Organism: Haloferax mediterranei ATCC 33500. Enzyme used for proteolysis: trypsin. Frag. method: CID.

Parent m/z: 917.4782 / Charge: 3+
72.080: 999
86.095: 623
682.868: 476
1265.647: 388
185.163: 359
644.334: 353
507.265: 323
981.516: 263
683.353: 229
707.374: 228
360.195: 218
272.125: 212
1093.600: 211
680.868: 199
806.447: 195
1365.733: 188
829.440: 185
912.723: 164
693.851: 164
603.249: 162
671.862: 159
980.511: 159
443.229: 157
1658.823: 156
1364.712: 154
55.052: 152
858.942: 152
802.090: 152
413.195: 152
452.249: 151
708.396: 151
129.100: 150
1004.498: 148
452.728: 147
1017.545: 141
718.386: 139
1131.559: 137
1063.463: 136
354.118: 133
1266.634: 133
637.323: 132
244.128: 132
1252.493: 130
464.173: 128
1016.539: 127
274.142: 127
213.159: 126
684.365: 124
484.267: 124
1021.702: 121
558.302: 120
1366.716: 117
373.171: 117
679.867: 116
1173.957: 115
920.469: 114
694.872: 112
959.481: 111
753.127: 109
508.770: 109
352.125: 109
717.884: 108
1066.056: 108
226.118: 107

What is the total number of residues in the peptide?
Residues: 27.

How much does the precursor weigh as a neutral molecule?
Computed: 2749.413 Da. Method: (m/z − 1.00728) × 3.

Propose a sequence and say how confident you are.
VLDKFDQGIVDGVVN(deam)GISSVSLFAGGR
Match confidence: 85%

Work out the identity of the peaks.
72.080 (imm(V)); 86.095 (imm(L/I)); 682.868 (y14++); 1265.647 (y13); 185.163 (a2); 644.334 (b12++); 507.265 (y5); 707.374 (y7); 360.195 (y4); 272.125 (internal-VDG); 1093.600 (y11); 806.447 (y8); 829.440 (b16++); 980.511 (y10); 443.229 (b8-H2O++); 1364.712 (y14); 858.942 (y18-H2O++); 1017.545 (b9 isotope); 718.386 (b6); 244.128 (internal-DK); 1016.539 (b9); 213.159 (b2); 558.302 (b10++); 373.171 (internal-N(deam)GIS); 920.469 (b18-H2O++); 508.770 (b9++); 1066.056 (b21++)

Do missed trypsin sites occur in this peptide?
Yes: after K4 (1 in all).

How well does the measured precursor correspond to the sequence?
m/z (calc) = 917.4835; error = -5.8 ppm.